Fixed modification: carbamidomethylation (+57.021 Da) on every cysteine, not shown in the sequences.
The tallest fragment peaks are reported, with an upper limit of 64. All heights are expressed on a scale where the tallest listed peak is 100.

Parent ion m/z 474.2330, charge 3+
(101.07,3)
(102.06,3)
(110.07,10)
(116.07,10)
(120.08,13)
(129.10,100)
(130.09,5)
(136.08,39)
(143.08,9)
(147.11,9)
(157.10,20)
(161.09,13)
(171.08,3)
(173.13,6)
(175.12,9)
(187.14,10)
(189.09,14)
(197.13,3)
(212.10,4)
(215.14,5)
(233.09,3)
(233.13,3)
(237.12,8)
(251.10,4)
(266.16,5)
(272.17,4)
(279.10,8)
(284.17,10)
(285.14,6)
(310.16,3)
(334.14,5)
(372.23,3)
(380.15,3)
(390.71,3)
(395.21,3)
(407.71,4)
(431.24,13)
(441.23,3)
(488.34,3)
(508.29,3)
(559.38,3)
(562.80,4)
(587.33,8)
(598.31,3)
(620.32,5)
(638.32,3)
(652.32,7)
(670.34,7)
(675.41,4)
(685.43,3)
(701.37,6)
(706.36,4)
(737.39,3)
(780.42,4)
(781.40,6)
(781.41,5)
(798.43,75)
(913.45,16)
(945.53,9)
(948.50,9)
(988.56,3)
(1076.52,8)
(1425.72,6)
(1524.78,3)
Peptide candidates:
* GVSTYDPNGVFHK (confident, 99%)
Chemical formula: C64H93N17O20
Theoretical neutral mass: 1419.6783 Da
Explained intensity: 69%
Bonds covered: 9 of 12
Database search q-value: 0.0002
Source protein: Uncharacterized protein (Tb07.26A24.90, Q57XA7)
Residues whose order the peaks leave open: G1-V2, S3-T4, G9-V10
Peak labels: y1 (147.11), y2 (284.17), y3 (431.24), y5 (587.33), y6 (701.37), y7 (798.43), y8 (913.45), y9 (1076.52), b2 (157.10), y1-NH3 (130.09), y2-H2O (266.16), y7-NH3 (781.40), a2 (129.10), int ST-CO (161.09), int ST-H2O (171.08), int ST (189.09), int PN (212.10), int YD-CO (251.10), int YD (279.10), int FH (285.14), int TYD (380.15), int GVFH (441.23), int PNGVFH (652.32), imm H (110.07), imm F (120.08), imm Y (136.08)

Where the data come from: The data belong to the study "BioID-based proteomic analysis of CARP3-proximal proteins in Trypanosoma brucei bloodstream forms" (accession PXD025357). Source species: Trypanosoma brucei. Recorded for this sample: material: cells; time: bloodstream form. Proteolysis: trypsin. Source instrument: Q Exactive. Charge deconvolution was applied to those fragments whose charge was readable.